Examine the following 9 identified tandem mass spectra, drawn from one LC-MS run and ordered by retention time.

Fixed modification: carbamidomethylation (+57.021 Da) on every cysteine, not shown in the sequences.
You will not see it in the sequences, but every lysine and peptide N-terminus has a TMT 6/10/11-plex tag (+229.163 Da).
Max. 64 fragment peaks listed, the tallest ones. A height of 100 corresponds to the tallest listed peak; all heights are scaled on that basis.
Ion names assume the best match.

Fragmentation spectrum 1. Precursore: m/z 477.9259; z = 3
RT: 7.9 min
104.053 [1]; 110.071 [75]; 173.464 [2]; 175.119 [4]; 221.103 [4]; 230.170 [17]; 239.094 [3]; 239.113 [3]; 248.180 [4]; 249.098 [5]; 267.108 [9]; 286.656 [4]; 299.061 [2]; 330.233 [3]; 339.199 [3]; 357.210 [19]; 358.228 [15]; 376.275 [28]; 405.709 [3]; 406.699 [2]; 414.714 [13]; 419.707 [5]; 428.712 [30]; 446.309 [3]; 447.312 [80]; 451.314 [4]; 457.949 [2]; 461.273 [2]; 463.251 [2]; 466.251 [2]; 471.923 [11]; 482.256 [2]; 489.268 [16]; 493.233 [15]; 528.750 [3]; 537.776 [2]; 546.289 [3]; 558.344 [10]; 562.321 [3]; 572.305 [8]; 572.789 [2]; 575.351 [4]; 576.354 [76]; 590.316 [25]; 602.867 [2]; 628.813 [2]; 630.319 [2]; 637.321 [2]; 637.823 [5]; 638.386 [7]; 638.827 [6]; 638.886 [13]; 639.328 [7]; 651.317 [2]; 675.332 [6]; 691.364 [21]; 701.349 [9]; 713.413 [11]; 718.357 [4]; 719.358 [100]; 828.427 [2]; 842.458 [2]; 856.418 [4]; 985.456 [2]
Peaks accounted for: 376.275 -> y1 | 447.312 -> y2 | 576.354 -> y3 | 713.413 -> y4 | 357.210 -> y4^2+ | 842.458 -> y5 | 537.776 -> y7^2+ | 358.228 -> b1 | 489.268 -> b2 | 590.316 -> b3 | 719.358 -> b4 | 856.418 -> b5 | 428.712 -> b5^2+ | 985.456 -> b6 | 493.233 -> b6^2+ | 528.750 -> b7^2+ | 558.344 -> y3-H2O | 463.251 -> y6-H2O^2+ | 572.305 -> b3-H2O | 701.349 -> b4-H2O | 419.707 -> b5-H2O^2+ | 330.233 -> a1 | 461.273 -> a2 | 562.321 -> a3 | 691.364 -> a4 | 828.427 -> a5 | 471.923 -> p-H2O^3+ | 239.113 -> int EH-CO | 249.098 -> int EH-H2O | 267.108 -> int EH | 104.053 -> immonium M | 110.071 -> immonium H | 230.170 -> whole tag
Best match: QMTEHEAK (99%)
Formula: C55[13C]8H104N14[15N]2O19S
Taxon: Chaetomium thermophilum
Observed mass: 1430.756 Da

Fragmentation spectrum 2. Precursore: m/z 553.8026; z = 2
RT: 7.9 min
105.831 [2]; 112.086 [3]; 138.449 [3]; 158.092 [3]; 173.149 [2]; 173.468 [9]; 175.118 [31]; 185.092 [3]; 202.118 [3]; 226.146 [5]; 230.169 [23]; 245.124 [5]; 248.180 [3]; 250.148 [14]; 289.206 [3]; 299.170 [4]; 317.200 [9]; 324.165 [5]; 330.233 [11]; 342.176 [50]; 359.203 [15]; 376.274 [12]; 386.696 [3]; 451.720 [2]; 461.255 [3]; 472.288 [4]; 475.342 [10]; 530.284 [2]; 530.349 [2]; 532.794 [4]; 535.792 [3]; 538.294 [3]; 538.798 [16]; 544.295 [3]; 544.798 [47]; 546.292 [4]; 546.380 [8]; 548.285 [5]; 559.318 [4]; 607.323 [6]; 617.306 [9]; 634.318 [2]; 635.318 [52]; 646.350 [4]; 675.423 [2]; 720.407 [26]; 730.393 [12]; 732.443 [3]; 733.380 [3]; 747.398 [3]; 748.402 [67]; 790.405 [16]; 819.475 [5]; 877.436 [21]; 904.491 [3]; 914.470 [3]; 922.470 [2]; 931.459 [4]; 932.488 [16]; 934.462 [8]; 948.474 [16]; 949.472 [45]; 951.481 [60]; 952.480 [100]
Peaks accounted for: 175.118 -> y1 | 359.203 -> y3 | 472.288 -> y4 | 559.318 -> y5 | 646.350 -> y6 | 733.380 -> y7 | 790.405 -> y8 | 317.200 -> b1 | 461.255 -> b3 | 548.285 -> b4 | 635.318 -> b5 | 748.402 -> b6 | 932.488 -> b8 | 158.092 -> y1-NH3 | 245.124 -> y2-NH3 | 342.176 -> y3-NH3 | 386.696 -> y8-H2O^2+ | 617.306 -> b5-H2O | 730.393 -> b6-H2O | 914.470 -> b8-H2O | 289.206 -> a1 | 607.323 -> a5 | 720.407 -> a6 | 904.491 -> a8 | 544.798 -> p-H2O^2+ | 185.092 -> int PS | 112.086 -> immonium R-NH3 | 230.169 -> whole tag
Best match: SGSSSIPSR (90%)
Formula: C42[13C]4H80N13[15N]O17
Observed mass: 1105.591 Da

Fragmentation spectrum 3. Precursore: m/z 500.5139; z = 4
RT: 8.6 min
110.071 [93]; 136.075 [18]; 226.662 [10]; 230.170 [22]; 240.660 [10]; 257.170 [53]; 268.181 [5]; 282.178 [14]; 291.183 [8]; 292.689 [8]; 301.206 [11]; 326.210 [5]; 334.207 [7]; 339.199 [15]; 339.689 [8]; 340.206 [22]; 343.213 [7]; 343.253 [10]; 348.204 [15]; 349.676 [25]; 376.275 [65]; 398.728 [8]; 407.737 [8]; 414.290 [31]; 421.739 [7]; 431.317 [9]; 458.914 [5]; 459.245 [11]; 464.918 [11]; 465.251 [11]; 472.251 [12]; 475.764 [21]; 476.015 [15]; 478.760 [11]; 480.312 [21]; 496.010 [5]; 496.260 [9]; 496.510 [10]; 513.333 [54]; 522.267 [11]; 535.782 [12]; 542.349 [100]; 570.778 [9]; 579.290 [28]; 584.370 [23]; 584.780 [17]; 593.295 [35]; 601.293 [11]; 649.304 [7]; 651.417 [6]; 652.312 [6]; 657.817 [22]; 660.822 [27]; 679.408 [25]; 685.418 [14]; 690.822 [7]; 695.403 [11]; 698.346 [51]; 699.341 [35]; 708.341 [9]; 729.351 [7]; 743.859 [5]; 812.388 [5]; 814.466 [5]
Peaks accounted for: 376.275 -> y1 | 513.333 -> y2 | 257.170 -> y2^2+ | 584.370 -> y3 | 292.689 -> y3^2+ | 685.418 -> y4 | 343.213 -> y4^2+ | 814.466 -> y5 | 407.737 -> y5^2+ | 465.251 -> y6^2+ | 522.267 -> y7^2+ | 579.290 -> y8^2+ | 660.822 -> y9^2+ | 729.351 -> y10^2+ | 301.206 -> b1 | 414.290 -> b2 | 542.349 -> b3 | 679.408 -> b4 | 340.206 -> b4^2+ | 421.739 -> b5^2+ | 478.760 -> b6^2+ | 535.782 -> b7^2+ | 593.295 -> b8^2+ | 657.817 -> b9^2+ | 708.341 -> b10^2+ | 743.859 -> b11^2+ | 812.388 -> b12^2+ | 334.207 -> y4-H2O^2+ | 398.728 -> y5-H2O^2+ | 570.778 -> y8-NH3^2+ | 652.312 -> y9-NH3^2+ | 584.780 -> b8-NH3^2+ | 649.304 -> b9-NH3^2+ | 699.341 -> b10-H2O^2+ | 651.417 -> a4 | 496.010 -> p-H2O^4+ | 496.260 -> p-NH3^4+ | 110.071 -> immonium H | 136.075 -> immonium Y | 230.170 -> whole tag | 496.510 -> p-NH3^4+ 13C
Best match: AIQHYNNDETAHK (99%)
Formula: C81[13C]8H137N23[15N]2O27
Taxon: Chaetomium thermophilum
Observed mass: 1998.026 Da

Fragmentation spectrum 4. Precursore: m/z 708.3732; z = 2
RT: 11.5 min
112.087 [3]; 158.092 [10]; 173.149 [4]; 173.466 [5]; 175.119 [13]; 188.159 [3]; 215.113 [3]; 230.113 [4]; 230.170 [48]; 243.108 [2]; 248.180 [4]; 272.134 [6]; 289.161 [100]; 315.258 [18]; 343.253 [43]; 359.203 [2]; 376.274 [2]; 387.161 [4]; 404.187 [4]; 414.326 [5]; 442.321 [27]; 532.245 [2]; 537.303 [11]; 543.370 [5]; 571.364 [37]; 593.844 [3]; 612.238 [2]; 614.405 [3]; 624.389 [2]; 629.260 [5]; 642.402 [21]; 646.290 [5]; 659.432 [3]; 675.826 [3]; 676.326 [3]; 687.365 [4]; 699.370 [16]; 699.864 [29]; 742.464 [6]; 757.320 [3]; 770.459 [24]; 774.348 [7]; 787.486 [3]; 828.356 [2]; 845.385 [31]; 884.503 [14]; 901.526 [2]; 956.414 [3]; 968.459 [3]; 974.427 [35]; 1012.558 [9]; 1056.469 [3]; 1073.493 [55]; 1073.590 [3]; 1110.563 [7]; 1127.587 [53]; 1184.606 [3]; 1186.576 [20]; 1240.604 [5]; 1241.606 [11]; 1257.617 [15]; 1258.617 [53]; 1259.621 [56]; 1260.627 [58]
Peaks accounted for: 175.119 -> y1 | 289.161 -> y3 | 404.187 -> y4 | 532.245 -> y5 | 646.290 -> y6 | 774.348 -> y7 | 845.385 -> y8 | 974.427 -> y9 | 1073.493 -> y10 | 343.253 -> b1 | 442.321 -> b2 | 571.364 -> b3 | 642.402 -> b4 | 770.459 -> b5 | 884.503 -> b6 | 1012.558 -> b7 | 1127.587 -> b8 | 1184.606 -> b9 | 158.092 -> y1-NH3 | 215.113 -> y2-NH3 | 272.134 -> y3-NH3 | 387.161 -> y4-NH3 | 629.260 -> y6-NH3 | 757.320 -> y7-NH3 | 828.356 -> y8-NH3 | 956.414 -> y9-H2O | 1056.469 -> y10-NH3 | 624.389 -> b4-H2O | 1110.563 -> b8-NH3 | 315.258 -> a1 | 414.326 -> a2 | 543.370 -> a3 | 614.405 -> a4 | 742.464 -> a5 | 699.370 -> p-H2O^2+ | 699.864 -> p-NH3^2+ | 243.108 -> int QN | 112.087 -> immonium R-NH3 | 230.170 -> whole tag
Best match: LVEAQNQDGGR (99%)
Formula: C55[13C]4H99N18[15N]O21
Taxon: Chaetomium thermophilum
Observed mass: 1414.732 Da

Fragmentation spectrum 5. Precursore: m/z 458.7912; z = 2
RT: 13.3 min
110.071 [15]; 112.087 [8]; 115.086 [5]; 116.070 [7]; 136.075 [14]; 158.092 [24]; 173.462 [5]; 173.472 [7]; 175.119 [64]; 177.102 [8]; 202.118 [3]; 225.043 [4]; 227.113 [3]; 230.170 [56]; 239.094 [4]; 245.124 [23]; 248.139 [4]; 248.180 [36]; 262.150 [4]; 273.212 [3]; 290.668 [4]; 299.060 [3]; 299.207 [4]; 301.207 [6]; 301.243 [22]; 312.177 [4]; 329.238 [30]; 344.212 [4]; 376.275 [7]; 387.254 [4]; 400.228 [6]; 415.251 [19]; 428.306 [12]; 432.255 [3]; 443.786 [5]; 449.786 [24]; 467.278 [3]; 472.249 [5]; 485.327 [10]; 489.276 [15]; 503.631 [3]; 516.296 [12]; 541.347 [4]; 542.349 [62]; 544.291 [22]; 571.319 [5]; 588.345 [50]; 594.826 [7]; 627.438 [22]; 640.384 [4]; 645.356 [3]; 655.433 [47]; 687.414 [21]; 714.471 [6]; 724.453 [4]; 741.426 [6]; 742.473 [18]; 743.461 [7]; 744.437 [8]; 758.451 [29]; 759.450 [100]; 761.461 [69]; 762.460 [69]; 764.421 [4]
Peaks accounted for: 175.119 -> y1 | 262.150 -> y2 | 432.255 -> y4 | 489.276 -> y5 | 588.345 -> y6 | 329.238 -> b1 | 428.306 -> b2 | 485.327 -> b3 | 542.349 -> b4 | 655.433 -> b5 | 158.092 -> y1-NH3 | 245.124 -> y2-NH3 | 472.249 -> y5-NH3 | 571.319 -> y6-NH3 | 724.453 -> b6-H2O | 301.243 -> a1 | 627.438 -> a5 | 449.786 -> p-H2O^2+ | 112.087 -> immonium R-NH3 | 230.170 -> whole tag
Best match: VVGGLSR (99%)
Formula: C37[13C]4H74N11[15N]O11
Taxon: Chaetomium thermophilum
Observed mass: 915.568 Da

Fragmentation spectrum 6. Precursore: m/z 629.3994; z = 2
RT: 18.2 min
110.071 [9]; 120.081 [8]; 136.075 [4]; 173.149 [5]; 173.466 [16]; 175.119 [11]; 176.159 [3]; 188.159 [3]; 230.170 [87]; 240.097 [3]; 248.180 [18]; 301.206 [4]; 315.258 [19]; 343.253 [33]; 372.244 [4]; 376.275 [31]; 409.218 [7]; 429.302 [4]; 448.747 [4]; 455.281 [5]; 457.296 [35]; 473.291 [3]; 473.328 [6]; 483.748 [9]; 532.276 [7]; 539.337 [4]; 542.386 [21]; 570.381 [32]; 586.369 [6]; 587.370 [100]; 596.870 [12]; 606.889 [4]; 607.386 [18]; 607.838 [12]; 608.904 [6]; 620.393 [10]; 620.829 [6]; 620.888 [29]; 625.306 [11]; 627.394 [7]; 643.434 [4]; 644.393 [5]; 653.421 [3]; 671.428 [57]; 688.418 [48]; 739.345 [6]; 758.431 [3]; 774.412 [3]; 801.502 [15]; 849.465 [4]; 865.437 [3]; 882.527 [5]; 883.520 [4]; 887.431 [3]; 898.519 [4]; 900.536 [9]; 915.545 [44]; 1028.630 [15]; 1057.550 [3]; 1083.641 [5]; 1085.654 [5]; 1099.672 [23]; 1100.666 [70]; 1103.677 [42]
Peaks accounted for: 376.275 -> y1 | 587.370 -> y3 | 688.418 -> y4 | 801.502 -> y5 | 915.545 -> y6 | 343.253 -> b1 | 457.296 -> b2 | 570.381 -> b3 | 671.428 -> b4 | 882.527 -> b6 | 473.291 -> y2-NH3 | 898.519 -> y6-NH3 | 653.421 -> b4-H2O | 315.258 -> a1 | 429.302 -> a2 | 542.386 -> a3 | 643.434 -> a4 | 620.393 -> p-H2O^2+ | 620.888 -> p-NH3^2+ | 230.170 -> whole tag
Best match: LNITPNK (99%)
Formula: C51[13C]8H102N12[15N]2O15
Taxon: Chaetomium thermophilum
Observed mass: 1256.784 Da

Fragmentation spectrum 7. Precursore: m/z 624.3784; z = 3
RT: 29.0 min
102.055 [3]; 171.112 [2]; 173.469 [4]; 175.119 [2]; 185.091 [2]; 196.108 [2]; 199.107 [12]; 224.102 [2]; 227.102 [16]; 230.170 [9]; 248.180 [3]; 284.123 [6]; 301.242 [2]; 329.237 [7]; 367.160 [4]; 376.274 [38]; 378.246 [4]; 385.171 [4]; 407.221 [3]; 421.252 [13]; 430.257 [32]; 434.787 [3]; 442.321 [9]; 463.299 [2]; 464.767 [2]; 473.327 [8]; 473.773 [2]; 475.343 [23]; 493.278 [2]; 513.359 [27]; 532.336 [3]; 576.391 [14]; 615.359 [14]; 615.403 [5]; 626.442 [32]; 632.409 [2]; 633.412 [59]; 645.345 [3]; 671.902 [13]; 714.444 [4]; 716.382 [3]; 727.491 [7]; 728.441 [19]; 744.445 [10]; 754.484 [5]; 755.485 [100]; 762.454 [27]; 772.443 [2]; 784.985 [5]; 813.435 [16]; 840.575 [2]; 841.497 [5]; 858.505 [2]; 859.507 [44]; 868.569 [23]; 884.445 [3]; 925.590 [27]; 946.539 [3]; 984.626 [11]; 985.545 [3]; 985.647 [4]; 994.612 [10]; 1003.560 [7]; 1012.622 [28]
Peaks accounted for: 376.274 -> y1 | 475.343 -> y2 | 576.391 -> y3 | 633.412 -> y4 | 762.454 -> y5 | 859.507 -> y6 | 430.257 -> y6^2+ | 946.539 -> y7 | 473.773 -> y7^2+ | 1003.560 -> y8 | 329.237 -> b1 | 442.321 -> b2 | 513.359 -> b3 | 626.442 -> b4 | 755.485 -> b5 | 868.569 -> b6 | 925.590 -> b7 | 1012.622 -> b8 | 615.403 -> y4-H2O | 744.445 -> y5-H2O | 841.497 -> y6-H2O | 421.252 -> y6-H2O^2+ | 464.767 -> y7-H2O^2+ | 985.545 -> y8-H2O | 493.278 -> y8-H2O^2+ | 994.612 -> b8-H2O | 301.242 -> a1 | 727.491 -> a5 | 840.575 -> a6 | 984.626 -> a8 | 171.112 -> int LG | 185.091 -> int SP | 199.107 -> int PE-CO | 227.102 -> int PE | 284.123 -> int PEG | 385.171 -> int PEGT | 102.055 -> immonium E | 230.170 -> whole tag
Best match: VLALELGSPEGTVK (99%)
Formula: C79[13C]8H149N17[15N]2O25
Taxon: Chaetomium thermophilum
Observed mass: 1870.113 Da

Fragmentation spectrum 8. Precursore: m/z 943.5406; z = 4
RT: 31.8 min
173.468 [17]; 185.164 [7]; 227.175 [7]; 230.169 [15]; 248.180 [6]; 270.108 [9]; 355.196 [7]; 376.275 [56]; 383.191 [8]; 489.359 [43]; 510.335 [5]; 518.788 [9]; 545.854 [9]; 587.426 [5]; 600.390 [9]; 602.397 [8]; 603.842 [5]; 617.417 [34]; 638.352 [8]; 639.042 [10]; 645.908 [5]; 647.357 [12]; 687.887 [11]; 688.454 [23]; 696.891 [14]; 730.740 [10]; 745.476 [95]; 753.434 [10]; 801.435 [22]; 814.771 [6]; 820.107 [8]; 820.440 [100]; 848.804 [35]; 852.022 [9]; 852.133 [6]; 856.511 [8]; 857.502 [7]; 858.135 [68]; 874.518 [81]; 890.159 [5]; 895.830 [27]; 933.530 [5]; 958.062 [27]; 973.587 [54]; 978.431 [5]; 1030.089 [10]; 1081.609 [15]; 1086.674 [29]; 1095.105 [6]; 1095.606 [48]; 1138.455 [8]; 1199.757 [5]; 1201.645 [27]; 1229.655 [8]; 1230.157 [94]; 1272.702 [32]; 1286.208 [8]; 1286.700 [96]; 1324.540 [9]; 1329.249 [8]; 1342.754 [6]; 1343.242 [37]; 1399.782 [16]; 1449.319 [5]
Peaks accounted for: 376.275 -> y1 | 489.359 -> y2 | 617.417 -> y3 | 688.454 -> y4 | 745.476 -> y5 | 874.518 -> y6 | 973.587 -> y7 | 1086.674 -> y8 | 1199.757 -> y9 | 587.426 -> b1 | 510.335 -> b5^2+ | 545.854 -> b6^2+ | 602.397 -> b7^2+ | 645.908 -> b8^2+ | 852.022 -> b11^2+ | 958.062 -> b13^2+ | 639.042 -> b13^3+ | 1030.089 -> b15^2+ | 1095.606 -> b16^2+ | 730.740 -> b16^3+ | 1201.645 -> b18^2+ | 801.435 -> b18^3+ | 1230.157 -> b19^2+ | 820.440 -> b19^3+ | 1286.700 -> b20^2+ | 858.135 -> b20^3+ | 1343.242 -> b21^2+ | 895.830 -> b21^3+ | 1399.782 -> b22^2+ | 933.530 -> b22^3+ | 1449.319 -> b23^2+ | 856.511 -> y6-H2O | 227.175 -> int II | 270.108 -> int PDG | 383.191 -> int PDGI | 230.169 -> whole tag
Best match: KAFLTALSQQRPDGSMPDGIILVEGAQLK (99%)
Formula: C160[13C]12H287N40[15N]3O48S
Taxon: Chaetomium thermophilum
Observed mass: 3770.133 Da

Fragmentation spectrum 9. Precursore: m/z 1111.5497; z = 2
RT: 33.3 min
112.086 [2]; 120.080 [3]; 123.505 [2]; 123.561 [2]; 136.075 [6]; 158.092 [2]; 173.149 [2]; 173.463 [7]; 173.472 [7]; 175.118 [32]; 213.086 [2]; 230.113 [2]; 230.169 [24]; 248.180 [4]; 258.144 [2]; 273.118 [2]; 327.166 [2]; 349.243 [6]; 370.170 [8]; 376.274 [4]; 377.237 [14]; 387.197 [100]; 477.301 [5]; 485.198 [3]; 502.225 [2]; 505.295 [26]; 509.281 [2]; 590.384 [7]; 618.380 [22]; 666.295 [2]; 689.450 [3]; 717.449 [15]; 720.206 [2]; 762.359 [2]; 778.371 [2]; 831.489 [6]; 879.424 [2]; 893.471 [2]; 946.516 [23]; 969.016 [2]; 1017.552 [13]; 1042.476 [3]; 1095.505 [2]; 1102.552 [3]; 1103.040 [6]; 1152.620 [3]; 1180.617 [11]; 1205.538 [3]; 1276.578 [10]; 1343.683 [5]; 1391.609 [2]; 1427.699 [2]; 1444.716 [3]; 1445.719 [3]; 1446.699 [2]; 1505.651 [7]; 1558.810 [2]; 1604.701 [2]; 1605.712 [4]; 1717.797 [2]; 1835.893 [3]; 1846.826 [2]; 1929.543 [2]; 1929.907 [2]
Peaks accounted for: 175.118 -> y1 | 387.197 -> y3 | 502.225 -> y4 | 778.371 -> y6 | 879.424 -> y7 | 1042.476 -> y8 | 1205.538 -> y9 | 1276.578 -> y10 | 1391.609 -> y11 | 1505.651 -> y12 | 1604.701 -> y13 | 1717.797 -> y14 | 377.237 -> b1 | 505.295 -> b2 | 618.380 -> b3 | 717.449 -> b4 | 831.489 -> b5 | 946.516 -> b6 | 1017.552 -> b7 | 1180.617 -> b8 | 1343.683 -> b9 | 1444.716 -> b10 | 1835.893 -> b13 | 158.092 -> y1-NH3 | 273.118 -> y2-NH3 | 370.170 -> y3-NH3 | 485.198 -> y4-NH3 | 1427.699 -> b10-NH3 | 349.243 -> a1 | 477.301 -> a2 | 590.384 -> a3 | 689.450 -> a4 | 1152.620 -> a8 | 1102.552 -> p-H2O^2+ | 1103.040 -> p-NH3^2+ | 213.086 -> int DP | 112.086 -> immonium R-NH3 | 120.080 -> immonium F | 136.075 -> immonium Y | 230.169 -> whole tag | 1445.719 -> b10 13C | 1605.712 -> y13 13C
Best match: FQLVNDAYYTLYDPDR (99%)
Formula: C100[13C]4H149N22[15N]O31
Taxon: Chaetomium thermophilum
Observed mass: 2221.085 Da

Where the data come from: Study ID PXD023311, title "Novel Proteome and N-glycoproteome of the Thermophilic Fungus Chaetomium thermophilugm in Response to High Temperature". Sample organism: Thermochaetoides thermophila. Experimental condition: strain: CGMCC 3.17990; material: mycelium; medium: CCM medium; time: 3 days growth; temperature: 30, 50 and 55 °C mixed in one TMT set; fraction: 6. Digestion protease: trypsin. These are HCD spectra acquired on Q Exactive Plus.